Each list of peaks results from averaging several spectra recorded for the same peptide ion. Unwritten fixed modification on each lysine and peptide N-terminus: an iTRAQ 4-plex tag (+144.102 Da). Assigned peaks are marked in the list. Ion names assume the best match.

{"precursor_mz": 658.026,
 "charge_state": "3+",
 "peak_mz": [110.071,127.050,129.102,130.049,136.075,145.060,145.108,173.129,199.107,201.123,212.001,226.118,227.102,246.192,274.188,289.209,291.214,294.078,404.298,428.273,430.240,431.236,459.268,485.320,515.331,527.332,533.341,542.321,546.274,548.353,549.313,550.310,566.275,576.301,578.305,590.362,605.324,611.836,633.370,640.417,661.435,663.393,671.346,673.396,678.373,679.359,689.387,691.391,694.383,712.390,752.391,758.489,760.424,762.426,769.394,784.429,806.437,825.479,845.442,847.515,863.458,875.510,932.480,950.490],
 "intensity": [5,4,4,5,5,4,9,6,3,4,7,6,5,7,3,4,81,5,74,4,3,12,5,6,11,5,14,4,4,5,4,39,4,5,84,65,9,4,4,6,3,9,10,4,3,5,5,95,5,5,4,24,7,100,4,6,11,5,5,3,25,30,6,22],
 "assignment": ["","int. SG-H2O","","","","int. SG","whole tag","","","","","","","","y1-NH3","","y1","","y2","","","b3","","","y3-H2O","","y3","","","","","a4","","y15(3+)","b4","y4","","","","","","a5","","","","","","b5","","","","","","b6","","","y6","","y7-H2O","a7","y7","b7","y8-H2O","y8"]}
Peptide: TQGFLALFSGDTGEIK [almost certain]
Mods: only the fixed ones | Calculated mass: 1971.0557 Da | Residues whose order the peaks leave open: Q2-G3, D11-T12

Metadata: Sample organism: Plasmodium falciparum. For these spectra the fragmentation method was HCD.